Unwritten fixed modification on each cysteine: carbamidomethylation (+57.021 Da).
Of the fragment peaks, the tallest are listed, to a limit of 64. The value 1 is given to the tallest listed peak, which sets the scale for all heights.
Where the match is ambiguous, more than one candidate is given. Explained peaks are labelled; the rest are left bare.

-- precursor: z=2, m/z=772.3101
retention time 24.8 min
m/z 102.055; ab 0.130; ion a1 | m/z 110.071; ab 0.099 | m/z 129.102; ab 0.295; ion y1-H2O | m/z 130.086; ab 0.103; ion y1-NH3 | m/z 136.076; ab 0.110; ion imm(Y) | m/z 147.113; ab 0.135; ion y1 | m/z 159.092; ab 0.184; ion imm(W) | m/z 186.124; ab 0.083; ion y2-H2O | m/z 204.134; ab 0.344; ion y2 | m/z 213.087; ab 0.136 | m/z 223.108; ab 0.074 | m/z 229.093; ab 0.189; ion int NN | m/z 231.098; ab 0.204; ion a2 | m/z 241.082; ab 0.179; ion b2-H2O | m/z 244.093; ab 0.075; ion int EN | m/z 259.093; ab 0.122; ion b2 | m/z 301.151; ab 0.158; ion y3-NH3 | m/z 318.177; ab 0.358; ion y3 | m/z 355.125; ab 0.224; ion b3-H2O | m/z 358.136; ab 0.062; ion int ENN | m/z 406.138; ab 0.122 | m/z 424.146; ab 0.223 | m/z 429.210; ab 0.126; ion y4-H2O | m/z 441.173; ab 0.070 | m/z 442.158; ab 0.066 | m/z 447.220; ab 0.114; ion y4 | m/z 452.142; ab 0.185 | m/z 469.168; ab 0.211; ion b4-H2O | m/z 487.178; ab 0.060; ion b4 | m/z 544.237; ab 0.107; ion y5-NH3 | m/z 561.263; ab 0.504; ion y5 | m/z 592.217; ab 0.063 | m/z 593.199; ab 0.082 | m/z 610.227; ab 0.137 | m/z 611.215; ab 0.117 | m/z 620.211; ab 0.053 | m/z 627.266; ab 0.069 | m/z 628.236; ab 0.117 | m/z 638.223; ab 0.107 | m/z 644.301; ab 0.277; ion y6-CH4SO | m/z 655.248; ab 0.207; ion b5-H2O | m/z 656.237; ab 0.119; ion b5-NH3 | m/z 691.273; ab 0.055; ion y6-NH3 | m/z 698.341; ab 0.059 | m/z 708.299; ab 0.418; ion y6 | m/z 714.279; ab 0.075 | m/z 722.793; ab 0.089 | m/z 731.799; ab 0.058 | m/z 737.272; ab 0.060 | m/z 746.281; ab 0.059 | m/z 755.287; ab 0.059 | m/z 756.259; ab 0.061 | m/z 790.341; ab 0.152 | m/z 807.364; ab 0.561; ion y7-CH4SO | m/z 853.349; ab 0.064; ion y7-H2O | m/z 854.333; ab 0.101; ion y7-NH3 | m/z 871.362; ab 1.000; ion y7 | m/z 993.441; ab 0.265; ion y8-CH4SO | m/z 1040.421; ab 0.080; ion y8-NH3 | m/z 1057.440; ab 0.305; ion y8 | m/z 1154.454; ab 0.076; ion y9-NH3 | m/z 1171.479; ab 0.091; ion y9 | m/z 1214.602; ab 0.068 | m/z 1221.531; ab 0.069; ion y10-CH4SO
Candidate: EENNWYM(+15.99)NENGK
Chance of being right: 0.99
Modifications: oxidation on M7 | Molecular formula: C64H90N18O25S | Theoretical neutral mass: 1542.6045 Da | Precursor mass error: +0.7 ppm | Matched intensity: 76% | Bonds covered: 10 of 11 | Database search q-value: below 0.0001 | Stretches of unproven order: none

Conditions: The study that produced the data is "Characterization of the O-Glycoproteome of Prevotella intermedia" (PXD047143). organism=Prevotella intermedia ATCC 25611 = DSM 20706. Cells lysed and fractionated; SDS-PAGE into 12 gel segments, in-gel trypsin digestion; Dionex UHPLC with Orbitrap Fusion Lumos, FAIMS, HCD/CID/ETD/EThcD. Proteins were subjected to digestion with trypsin. Spectrometer: Orbitrap Fusion Lumos.